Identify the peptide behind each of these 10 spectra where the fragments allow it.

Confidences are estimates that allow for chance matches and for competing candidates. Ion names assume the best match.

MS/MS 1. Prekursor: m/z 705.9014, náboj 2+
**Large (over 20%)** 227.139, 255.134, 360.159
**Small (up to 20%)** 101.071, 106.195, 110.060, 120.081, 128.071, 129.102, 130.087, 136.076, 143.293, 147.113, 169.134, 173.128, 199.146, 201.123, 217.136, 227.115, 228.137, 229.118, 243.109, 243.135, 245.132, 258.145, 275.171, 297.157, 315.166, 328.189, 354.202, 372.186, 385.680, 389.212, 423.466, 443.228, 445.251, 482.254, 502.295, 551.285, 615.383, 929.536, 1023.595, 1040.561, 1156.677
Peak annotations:
147.113	y1 +K
275.171	y2 +Q
389.212	y3 +N
502.295	y4 +L
615.383	y5 +I
929.536	y8 +SVQ
1156.677	y10 +VQ
255.134	b2 +[+26.0157]-VE
354.202	b3 +V
482.254	b4 +Q
129.102	y1-H2O
130.087	y1-NH3
258.145	y2-NH3
372.186	y3-NH3
1040.561	y9-NH3
551.285	b5-H2O
227.139	a2
201.123	int(EV-CO)
229.118	int(EV)
243.109	int(NQ)
297.157	int(VQS-H2O)
315.166	int(VQS)
443.228	int(QSVQ)
101.071	immonium Q
Likeliest peptide: [+26.0157]-VEVQSVQILNQK
Conf.: fairly confident

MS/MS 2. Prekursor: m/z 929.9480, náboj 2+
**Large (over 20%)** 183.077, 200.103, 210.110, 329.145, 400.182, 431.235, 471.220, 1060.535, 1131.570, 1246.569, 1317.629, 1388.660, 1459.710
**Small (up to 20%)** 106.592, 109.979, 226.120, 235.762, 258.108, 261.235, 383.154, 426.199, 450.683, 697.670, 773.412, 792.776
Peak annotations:
431.235	y4
1060.535	y10
1131.570	y11 +A
1317.629	y13 +AD
1388.660	y14 +A
1459.710	y15 +A
200.103	b2 +AQ
329.145	b3 +E
400.182	b4 +A
471.220	b5 +A
183.077	b2-NH3
383.154	b4-NH3
258.108	int(QE)
Likeliest peptide: AQEAAAADASAEKVDAANR
Conf.: confident

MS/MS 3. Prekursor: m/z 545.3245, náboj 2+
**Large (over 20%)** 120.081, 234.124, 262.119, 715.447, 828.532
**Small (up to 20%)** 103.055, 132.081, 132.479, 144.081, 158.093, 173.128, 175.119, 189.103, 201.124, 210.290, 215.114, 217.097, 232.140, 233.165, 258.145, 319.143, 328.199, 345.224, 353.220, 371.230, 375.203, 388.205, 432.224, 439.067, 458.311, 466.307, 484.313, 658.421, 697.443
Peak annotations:
175.119	y1 +R
232.140	y2 +G
345.224	y3 +I
458.311	y4 +L
658.421	y6 +IS
715.447	y7 +G
828.532	y8 +I
262.119	b2 +[+57.0215]-GF
375.203	b3 +I
432.224	b4 +G
158.093	y1-NH3
215.114	y2-NH3
328.199	y3-NH3
234.124	a2
173.128	int(IS-CO)
201.124	int(IS)
258.145	int(GIS)
371.230	int(IGIS)
120.081	immonium F
Likeliest peptide: [+57.0215]-GFIGISLIGR
Conf.: leaning

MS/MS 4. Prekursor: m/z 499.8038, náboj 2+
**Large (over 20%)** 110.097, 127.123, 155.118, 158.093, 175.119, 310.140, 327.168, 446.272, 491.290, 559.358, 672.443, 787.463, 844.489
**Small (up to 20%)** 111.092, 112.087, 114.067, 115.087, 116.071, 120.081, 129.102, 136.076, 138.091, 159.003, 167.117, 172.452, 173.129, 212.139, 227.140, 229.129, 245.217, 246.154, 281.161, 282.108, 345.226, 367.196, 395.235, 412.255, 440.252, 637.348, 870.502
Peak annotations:
175.119	y1 +R
246.154	y2 +A
345.226	y3 +V
446.272	y4 +T
559.358	y5 +L
672.443	y6 +I
787.463	y7 +D
844.489	y8 +G
155.118	b1 +[+26.0157]-K
212.139	b2 +G
327.168	b3 +D
440.252	b4 +I
158.093	y1-NH3
229.129	y2-NH3
310.140	b3-NH3
637.348	b6-NH3
127.123	a1
412.255	a4
491.290	p-NH3^2
112.087	immonium R-NH3
Likeliest peptide: [+26.0157]-KGDILTVAR
Conf.: fairly confident

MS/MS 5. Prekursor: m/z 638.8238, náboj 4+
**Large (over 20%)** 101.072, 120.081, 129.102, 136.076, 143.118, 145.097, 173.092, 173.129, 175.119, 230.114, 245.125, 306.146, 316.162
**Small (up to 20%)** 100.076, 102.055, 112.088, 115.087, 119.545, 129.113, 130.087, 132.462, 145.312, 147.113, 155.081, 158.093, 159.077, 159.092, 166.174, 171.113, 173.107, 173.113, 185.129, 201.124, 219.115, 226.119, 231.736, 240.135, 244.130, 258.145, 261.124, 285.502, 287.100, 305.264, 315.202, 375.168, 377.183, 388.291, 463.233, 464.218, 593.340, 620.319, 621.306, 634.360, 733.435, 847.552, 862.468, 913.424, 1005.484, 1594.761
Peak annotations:
147.113	y1 +K
388.291	y3 +KI
634.360	y5 +MD
733.435	y6 +V
862.468	y7 +E
1594.761	y14
173.092	b2 +TA
230.114	b3 +G
129.102	y1-H2O
130.087	y1-NH3
155.081	b2-H2O
145.097	a2
240.135	int(GLS-H2O)
258.145	int(GLS)
287.100	int(GGGD)
375.168	int(MDK)
101.072	immonium Q
102.055	immonium E
136.076	immonium Y
Likeliest peptide: TAGLSLGGGDKPQASDYAEVMDKIK with an M+1 precursor
Conf.: fairly confident

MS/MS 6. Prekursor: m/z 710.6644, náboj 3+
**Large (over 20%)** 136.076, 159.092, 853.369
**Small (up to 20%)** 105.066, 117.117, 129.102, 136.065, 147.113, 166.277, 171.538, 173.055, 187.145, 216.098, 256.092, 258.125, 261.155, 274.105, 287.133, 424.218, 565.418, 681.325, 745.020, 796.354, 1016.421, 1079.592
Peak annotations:
147.113	y1 +K
261.155	y2 +N
424.218	y3 +Y
681.325	y6 +GAE
796.354	y7 +N[+0.9840]
853.369	y8 +G
1016.421	y9 +Y
173.055	b2 +GD
274.105	b3 +T
129.102	y1-H2O
256.092	b3-H2O
216.098	int(SQ)
258.125	int(WA)
287.133	int(SQA)
136.076	immonium Y
159.092	immonium W
Likeliest peptide: GDTLWAISQAAYGN[+0.9840]GAEYNK
Conf.: fairly confident

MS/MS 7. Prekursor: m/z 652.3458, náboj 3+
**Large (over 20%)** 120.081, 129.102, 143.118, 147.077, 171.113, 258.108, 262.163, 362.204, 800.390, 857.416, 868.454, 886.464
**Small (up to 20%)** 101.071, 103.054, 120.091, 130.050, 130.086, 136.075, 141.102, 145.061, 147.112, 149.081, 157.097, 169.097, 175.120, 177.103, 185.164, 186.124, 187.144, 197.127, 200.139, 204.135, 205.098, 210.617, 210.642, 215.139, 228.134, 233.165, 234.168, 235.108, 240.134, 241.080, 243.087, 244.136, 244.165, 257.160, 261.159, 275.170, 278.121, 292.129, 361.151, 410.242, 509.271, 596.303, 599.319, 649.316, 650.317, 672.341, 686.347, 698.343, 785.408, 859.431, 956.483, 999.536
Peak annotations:
147.112	y1 +K
204.135	y2 +G
275.170	y3 +A
362.204	y4 +S
509.271	y5 +F
596.303	y6 +S
800.390	y8 +FG
857.416	y9 +G
956.483	y10 +V
228.134	b2 +[+57.0215]-AV
599.319	b6
686.347	b7 +S
785.408	b8 +V
886.464	b9 +T
999.536	b10 +L
129.102	y1-H2O
130.086	y1-NH3
186.124	y2-H2O
257.160	y3-H2O
410.242	b4-NH3
868.454	b9-H2O
101.071	a1
200.139	a2
143.118	int(VA-CO)
145.061	int(GS)
157.097	int(VG)
171.113	int(VA)
177.103	int(GF-CO)
187.144	int(TL-CO)
197.127	int(TL-H2O)
205.098	int(GF)
215.139	int(TL)
235.108	int(SF)
292.129	int(FGS)
120.081	immonium F
Likeliest peptide: [+57.0215]-AVAKGDSVTLVGFGSFSAGK
Conf.: tentative
Could also be: AVAK[+57.0215]GDSVTLVGFGSFSAGK (doubtful); AVAKGD[+57.0215]SVTLVGFGSFSAGK (doubtful)

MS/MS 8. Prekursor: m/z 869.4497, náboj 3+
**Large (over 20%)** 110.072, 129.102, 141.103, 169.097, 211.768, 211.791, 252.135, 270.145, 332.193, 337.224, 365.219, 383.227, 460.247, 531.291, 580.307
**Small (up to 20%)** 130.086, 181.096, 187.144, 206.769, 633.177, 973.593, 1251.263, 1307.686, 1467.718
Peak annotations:
332.193	y3 +NAK
460.247	y5 +GA
531.291	y6 +A
1307.686	y14
1467.718	y15 +C[+57.0215]
169.097	b2 +[+26.0157]-AA
270.145	b3 +T
383.227	b4 +L
129.102	y1-H2O
130.086	y1-NH3
252.135	b3-H2O
365.219	b4-H2O
580.307	b6-H2O
141.103	a2
110.072	immonium H
Likeliest peptide: [+26.0157]-AATLNTVTAAAQC[+57.0215]GGDVHVLVAGANAK
Conf.: tentative

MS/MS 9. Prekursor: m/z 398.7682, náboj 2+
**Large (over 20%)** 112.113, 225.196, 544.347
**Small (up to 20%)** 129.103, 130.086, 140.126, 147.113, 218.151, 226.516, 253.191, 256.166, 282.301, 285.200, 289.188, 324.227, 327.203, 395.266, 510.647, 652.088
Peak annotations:
147.113	y1 +K
218.151	y2 +A
289.188	y3 +A
544.347	y6 +AAL
253.191	b2 +[+26.0157]-LL
324.227	b3 +A
395.266	b4 +A
129.103	y1-H2O
130.086	y1-NH3
112.113	a1
225.196	a2
256.166	int(LAA)
327.203	int(AALA)
Likeliest peptide: [+26.0157]-LLAALAAK
Conf.: fairly confident

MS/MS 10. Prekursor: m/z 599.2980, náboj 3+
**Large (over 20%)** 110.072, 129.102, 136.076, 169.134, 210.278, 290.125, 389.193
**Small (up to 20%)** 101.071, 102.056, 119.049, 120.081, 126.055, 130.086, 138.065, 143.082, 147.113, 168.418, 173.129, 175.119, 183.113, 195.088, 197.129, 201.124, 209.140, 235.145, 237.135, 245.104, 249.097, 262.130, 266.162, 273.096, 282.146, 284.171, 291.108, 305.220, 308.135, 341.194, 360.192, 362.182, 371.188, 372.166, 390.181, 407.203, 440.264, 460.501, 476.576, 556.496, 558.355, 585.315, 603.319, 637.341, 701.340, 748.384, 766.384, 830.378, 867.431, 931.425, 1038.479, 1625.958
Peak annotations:
147.113	y1 +K
284.171	y2 +H
341.194	y3 +G
440.264	y4 +V
701.340	y6 +NM[+15.9949]
830.378	y7 +E
931.425	y8 +T
308.135	b2 +[+42.0106]-QH
407.203	b3 +V
603.319	b5 +PV
766.384	b6 +Y
129.102	y1-H2O
130.086	y1-NH3
266.162	y2-H2O
637.341	y6-CH4SO
867.431	y8-CH4SO
290.125	b2-H2O
291.108	b2-NH3
389.193	b3-H2O
390.181	b3-NH3
585.315	b5-H2O
748.384	b6-H2O
143.082	a1
169.134	int(VP-CO)
173.129	int(VT-CO)
183.113	int(VT-H2O)
195.088	int(GH)
197.129	int(VP)
201.124	int(VT)
209.140	int(HV-CO)
237.135	int(HV)
360.192	int(PVY)
101.071	immonium Q
102.056	immonium E
110.072	immonium H
136.076	immonium Y
Likeliest peptide: [+42.0106]-QHVPVYVTENM[+15.9949]VGHK
Conf.: leaning

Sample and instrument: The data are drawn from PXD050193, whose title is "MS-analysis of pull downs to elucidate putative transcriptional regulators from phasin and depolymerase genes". Species of origin: Cupriavidus necator H16. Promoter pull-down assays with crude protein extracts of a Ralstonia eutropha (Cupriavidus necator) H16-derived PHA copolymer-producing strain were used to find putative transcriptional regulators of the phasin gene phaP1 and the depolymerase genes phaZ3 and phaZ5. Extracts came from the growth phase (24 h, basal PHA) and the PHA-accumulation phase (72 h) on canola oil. The peptides result from digestion with trypsin. These spectra were measured on Q Exactive HF. These are deconvoluted peaks, so an ion of higher charge, the precursor included, can appear at its 1+ m/z.